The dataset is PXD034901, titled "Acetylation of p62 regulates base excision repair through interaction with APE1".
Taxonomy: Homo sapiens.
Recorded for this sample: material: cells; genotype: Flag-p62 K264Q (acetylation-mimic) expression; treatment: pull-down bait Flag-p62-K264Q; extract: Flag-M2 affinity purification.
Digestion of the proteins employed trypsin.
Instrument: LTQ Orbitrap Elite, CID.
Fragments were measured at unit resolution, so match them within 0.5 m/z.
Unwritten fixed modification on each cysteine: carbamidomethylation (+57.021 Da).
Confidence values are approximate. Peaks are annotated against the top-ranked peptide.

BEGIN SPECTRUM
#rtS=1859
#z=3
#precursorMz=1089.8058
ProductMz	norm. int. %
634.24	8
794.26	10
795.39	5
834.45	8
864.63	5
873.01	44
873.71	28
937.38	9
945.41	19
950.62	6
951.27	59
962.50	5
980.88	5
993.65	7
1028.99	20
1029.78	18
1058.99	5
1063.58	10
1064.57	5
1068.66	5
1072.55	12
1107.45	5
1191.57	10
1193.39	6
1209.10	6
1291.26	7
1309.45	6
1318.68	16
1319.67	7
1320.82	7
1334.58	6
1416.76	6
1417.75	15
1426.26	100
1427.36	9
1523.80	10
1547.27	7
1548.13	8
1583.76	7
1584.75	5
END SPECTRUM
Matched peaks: -
Peptide: unknown